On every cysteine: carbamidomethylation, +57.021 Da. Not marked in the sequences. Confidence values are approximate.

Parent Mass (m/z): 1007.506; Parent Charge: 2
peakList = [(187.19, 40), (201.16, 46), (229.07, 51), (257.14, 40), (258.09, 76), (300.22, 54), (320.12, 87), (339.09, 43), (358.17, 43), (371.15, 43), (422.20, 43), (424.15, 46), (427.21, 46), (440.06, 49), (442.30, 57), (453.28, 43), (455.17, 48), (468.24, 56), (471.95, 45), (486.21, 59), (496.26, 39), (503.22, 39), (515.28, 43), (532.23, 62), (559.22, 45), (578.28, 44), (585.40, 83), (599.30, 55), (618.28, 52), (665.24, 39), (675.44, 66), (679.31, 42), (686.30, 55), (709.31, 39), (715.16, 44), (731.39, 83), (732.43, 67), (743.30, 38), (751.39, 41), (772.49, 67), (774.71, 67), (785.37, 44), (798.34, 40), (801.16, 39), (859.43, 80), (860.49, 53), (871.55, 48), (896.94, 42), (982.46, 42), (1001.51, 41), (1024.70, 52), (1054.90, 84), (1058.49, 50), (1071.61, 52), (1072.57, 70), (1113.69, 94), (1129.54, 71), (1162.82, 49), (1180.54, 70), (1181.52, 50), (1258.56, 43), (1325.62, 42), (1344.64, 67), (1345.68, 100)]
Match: AGELDLASQAAQQLDDLQK
Confidence: 99%
PTMs: none | Protein: von Willebrand factor, type A (Tery_3147, Q10ZP7) | Precursor neutral mass: 2012.997 Da | Order not fixed by the main ion series: A1-E3, S8-Q9, A11-Q12, D16-K19
Ion assignments: y_2-H2O 257.14; b_3 258.09; b_4 371.15; b_5-H2O 468.24; b_5 486.21; y_4 503.22; b_6 599.30; y_5 618.28; y_6 731.39; y_7 859.43; y_7 13C 860.49; y_9 1058.49; y_10 1129.54; y_12 1344.64

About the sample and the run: The sample derives from Trichodesmium erythraeum IMS101. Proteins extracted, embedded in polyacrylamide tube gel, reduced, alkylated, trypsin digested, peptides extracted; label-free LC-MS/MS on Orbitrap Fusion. Digest: trypsin. Acquired on Orbitrap Fusion. Fragment masses are of low resolution, good to about 0.5 m/z.